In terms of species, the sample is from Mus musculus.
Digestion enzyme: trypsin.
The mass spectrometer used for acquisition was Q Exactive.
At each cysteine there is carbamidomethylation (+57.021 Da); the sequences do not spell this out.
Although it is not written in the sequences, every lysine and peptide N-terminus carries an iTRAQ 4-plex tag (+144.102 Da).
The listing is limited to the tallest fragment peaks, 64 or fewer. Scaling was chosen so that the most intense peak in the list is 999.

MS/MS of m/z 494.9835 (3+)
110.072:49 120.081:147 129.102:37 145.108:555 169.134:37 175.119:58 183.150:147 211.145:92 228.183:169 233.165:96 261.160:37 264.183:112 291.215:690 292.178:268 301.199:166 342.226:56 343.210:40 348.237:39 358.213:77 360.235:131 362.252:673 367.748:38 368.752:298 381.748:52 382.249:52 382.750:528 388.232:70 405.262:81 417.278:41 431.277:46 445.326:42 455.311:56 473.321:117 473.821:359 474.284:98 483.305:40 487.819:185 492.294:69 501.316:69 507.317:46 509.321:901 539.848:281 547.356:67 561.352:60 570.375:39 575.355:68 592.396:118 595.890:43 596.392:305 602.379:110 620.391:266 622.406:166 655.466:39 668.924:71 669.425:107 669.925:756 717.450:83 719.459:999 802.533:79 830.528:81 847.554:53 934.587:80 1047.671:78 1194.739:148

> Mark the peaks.
y1+ +K: 291.215
y2+ +A: 362.252
y3+ +F: 509.321
y4+ +I: 622.406
y5+ +P: 719.459
y5++: 360.235
y7++ +SK: 539.848
y8++ +L: 596.392
b1+ +F: 292.178
b2+ +L: 405.262
b3+ +S: 492.294
b4++ +K: 382.750
b5++ +P: 431.277
b6++ +I: 487.819
b7++ +F: 561.352
b3-H2O+: 474.284
a1+: 264.183
internal-PI-CO: 183.150
internal-PI: 211.145
internal-IF-CO: 233.165
internal-IF: 261.160
internal-PIF: 358.213
internal-LSK-H2O: 455.311
internal-LSK: 473.321
internal-LSKP: 570.375
immonium F: 120.081
tag ion: 145.108

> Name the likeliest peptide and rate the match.
#1 FLSKPIFAK, 99%